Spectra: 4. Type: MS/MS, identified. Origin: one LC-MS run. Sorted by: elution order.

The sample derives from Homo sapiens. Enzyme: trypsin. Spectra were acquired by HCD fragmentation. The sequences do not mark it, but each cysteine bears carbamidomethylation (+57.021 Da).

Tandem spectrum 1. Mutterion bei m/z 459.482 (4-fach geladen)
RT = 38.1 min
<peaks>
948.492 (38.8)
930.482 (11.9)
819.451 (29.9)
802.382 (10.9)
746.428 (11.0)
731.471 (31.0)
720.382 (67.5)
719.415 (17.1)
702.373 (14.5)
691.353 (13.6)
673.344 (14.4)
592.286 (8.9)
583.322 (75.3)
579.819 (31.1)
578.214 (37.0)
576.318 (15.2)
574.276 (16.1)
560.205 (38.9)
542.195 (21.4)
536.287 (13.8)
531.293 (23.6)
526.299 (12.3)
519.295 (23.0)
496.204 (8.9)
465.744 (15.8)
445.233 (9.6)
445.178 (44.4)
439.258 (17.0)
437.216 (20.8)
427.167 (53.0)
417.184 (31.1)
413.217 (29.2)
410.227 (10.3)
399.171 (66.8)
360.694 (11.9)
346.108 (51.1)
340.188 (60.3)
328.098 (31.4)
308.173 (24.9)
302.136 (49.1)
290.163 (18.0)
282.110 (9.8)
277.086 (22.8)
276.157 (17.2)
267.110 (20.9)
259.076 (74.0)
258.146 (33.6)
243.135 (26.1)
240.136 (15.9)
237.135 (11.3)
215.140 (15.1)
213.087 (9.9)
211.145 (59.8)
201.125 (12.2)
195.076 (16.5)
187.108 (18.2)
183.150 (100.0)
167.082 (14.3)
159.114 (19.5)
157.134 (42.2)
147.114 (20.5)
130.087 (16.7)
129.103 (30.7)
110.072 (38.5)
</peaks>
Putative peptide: EM[Oxidation]SVDVPLEVHGLHEK (confidence 99%)
Bonds covered: 12 of 15
Protein's organism: Homo sapiens
Neutral mass: 1833.899 Da
Labelled peaks: y1+ +K = 147.114 | y2+ +E = 276.157 | y3+ +H = 413.217 | y4+ +L = 526.299 | y5+ +G = 583.322 | y6+ +H = 720.382 | y6++ = 360.694 | y7+ +V = 819.451 | y7++ = 410.227 | y8+ +E = 948.492 | y9++ +L = 531.293 | y10++ +P = 579.819 | b2+ +EM[Oxidation] = 277.086 | b5+ +SVD = 578.214 | y1-H2O+ = 129.103 | y1-NH3+ = 130.087 | y2-H2O+ = 258.146 | y6-H2O+ = 702.373 | y8-H2O+ = 930.482 | y8-H2O++ = 465.744 | b2-CH4SO+ = 213.087 | b2-H2O+ = 259.076 | b3-H2O+ = 346.108 | b4-H2O+ = 445.178 | b5-H2O+ = 560.205 | int SV-CO = 159.114 | int PL-CO = 183.150 | int SV = 187.108 | int PL = 211.145 | int LE-CO = 215.140 | int VH = 237.135 | int LE = 243.135 | int HE = 267.110 | int SVD = 302.136 | int HGL = 308.173 | int PLE = 340.188 | int GLHE = 437.216 | int VPLE = 439.258 | int HGLH = 445.233 | int PLEVH = 576.318 | immonium H = 110.072

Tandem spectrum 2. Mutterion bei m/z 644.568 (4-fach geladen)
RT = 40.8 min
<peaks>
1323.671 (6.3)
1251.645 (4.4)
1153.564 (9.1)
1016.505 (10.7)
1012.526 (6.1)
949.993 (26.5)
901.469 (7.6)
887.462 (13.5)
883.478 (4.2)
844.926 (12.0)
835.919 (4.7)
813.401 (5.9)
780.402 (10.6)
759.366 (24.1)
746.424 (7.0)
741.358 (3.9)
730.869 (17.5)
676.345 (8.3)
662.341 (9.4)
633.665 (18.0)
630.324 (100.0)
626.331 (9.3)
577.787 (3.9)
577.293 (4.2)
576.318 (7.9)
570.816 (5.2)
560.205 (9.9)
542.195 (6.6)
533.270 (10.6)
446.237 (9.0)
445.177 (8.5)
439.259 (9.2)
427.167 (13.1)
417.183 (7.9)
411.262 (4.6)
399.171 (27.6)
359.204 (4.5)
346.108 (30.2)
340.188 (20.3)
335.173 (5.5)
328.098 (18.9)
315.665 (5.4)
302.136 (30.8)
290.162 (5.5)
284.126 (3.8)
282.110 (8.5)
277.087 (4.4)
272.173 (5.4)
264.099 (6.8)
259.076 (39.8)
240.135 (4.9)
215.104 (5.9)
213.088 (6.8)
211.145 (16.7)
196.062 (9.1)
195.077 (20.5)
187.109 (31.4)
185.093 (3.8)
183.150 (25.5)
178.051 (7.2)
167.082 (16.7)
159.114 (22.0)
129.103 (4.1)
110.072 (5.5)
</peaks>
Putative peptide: EM[Oxidation]SVDVPLEVHGLHEKEPSSSPR (confidence 99%)
Bonds covered: 16 of 22
Protein's organism: Homo sapiens
Neutral mass: 2574.243 Da
Labelled peaks: y2+ +PR = 272.173 | y3+ +S = 359.204 | y4+ +S = 446.237 | y5+ +S = 533.270 | y6+ +P = 630.324 | y6++ = 315.665 | y7+ +E = 759.366 | y8+ +K = 887.462 | y9+ +E = 1016.505 | y10+ +H = 1153.564 | y12+ +GL = 1323.671 | y12++ = 662.341 | y13++ +H = 730.869 | y14++ +V = 780.402 | y15++ +E = 844.926 | y16++ +L = 901.469 | y17++ +P = 949.993 | y17+++ = 633.665 | b2+ +EM[Oxidation] = 277.087 | y7-H2O+ = 741.358 | y15-H2O++ = 835.919 | b2-CH4SO+ = 213.088 | b2-H2O+ = 259.076 | b3-H2O+ = 346.108 | b4-H2O+ = 445.177 | b5-H2O+ = 560.205 | int SV-CO = 159.114 | int PS-H2O = 167.082 | int PL-CO = 183.150 | int PS = 185.093 | int SV = 187.109 | int PL = 211.145 | int VD = 215.104 | int SVD-H2O = 284.126 | int SVD = 302.136 | int PLE = 340.188 | int VPLE = 439.259 | int PLEVH = 576.318 | immonium H = 110.072

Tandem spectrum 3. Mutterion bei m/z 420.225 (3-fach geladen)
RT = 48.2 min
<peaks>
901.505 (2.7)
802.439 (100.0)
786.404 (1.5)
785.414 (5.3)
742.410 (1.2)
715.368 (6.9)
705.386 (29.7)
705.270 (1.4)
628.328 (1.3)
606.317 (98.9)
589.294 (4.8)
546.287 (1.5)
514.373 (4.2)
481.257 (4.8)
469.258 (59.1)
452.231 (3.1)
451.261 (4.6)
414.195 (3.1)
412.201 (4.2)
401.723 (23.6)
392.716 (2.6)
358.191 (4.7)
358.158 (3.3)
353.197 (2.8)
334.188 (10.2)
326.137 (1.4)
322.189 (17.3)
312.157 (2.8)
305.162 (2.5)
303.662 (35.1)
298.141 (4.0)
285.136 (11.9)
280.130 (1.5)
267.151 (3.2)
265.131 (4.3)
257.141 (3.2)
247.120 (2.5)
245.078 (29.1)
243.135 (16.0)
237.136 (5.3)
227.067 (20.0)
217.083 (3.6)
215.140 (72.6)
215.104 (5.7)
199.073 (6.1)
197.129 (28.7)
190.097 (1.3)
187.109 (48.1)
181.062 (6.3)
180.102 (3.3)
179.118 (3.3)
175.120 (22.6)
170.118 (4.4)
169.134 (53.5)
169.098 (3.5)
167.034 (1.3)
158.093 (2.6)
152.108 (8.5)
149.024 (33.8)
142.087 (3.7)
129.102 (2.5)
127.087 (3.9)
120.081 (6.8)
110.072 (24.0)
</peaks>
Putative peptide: LEDVPVHFFR (confidence 99%)
Bonds covered: 8 of 9
Protein's organism: Homo sapiens
Neutral mass: 1257.653 Da
Labelled peaks: y1+ +R = 175.120 | y2+ +F = 322.189 | y3+ +F = 469.258 | y4+ +H = 606.317 | y4++ = 303.662 | y5+ +V = 705.386 | y5++ = 353.197 | y6+ +P = 802.439 | y6++ = 401.723 | y7+ +V = 901.505 | y7++ = 451.261 | b2+ +LE = 243.135 | y1-NH3+ = 158.093 | y2-NH3+ = 305.162 | y3-NH3+ = 452.231 | y4-NH3+ = 589.294 | y6-NH3+ = 785.414 | a2+ = 215.140 | int VP-CO = 169.134 | int DV-CO = 187.109 | int VP = 197.129 | int DV = 215.104 | int ED-CO = 217.083 | int ED-H2O = 227.067 | int VH = 237.136 | int ED = 245.078 | int HF-CO = 257.141 | int HF = 285.136 | int DVP = 312.157 | int PVH = 334.188 | int PVHF = 481.257 | int PVHFF = 628.328 | immonium H = 110.072 | immonium F = 120.081

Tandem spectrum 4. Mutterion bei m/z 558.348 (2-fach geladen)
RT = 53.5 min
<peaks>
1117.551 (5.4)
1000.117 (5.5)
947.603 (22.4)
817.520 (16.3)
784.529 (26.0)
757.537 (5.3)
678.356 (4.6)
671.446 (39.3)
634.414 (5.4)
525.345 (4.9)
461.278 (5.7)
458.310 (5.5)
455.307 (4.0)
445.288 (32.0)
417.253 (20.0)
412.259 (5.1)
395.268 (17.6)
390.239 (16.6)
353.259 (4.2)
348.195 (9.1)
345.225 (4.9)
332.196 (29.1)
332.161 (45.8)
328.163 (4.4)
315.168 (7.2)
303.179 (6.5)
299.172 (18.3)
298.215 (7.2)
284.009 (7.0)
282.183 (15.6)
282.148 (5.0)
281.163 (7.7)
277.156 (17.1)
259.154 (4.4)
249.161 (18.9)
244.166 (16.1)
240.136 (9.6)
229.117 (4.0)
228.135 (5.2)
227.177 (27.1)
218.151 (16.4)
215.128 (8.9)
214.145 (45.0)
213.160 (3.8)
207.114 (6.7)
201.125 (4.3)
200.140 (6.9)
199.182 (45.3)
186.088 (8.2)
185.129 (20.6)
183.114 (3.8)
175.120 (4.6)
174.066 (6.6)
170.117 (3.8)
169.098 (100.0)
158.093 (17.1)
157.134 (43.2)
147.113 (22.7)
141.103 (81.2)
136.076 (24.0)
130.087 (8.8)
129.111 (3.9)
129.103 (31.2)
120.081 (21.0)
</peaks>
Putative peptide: PAYLLILNAK (confidence 99%)
Bonds covered: 6 of 9
Protein's organism: Homo sapiens
Neutral mass: 1114.681 Da
Labelled peaks: y1+ +K = 147.113 | y2+ +A = 218.151 | y3+ +N = 332.196 | y6+ +LIL = 671.446 | y7+ +L = 784.529 | y8+ +Y = 947.603 | b2+ +PA = 169.098 | b3+ +Y = 332.161 | y1-H2O+ = 129.103 | y1-NH3+ = 130.087 | y2-H2O+ = 200.140 | y2-NH3+ = 201.125 | y3-NH3+ = 315.168 | a2+ = 141.103 | int NA-CO = 158.093 | int NA = 186.088 | int LL-CO = 199.182 | int LL = 227.177 | int LN = 228.135 | int YL-CO = 249.161 | int YL = 277.156 | int LNA = 299.172 | int AYL = 348.195 | int YLL = 390.239 | int ILNA = 412.259 | int AYLL = 461.278 | immonium Y = 136.076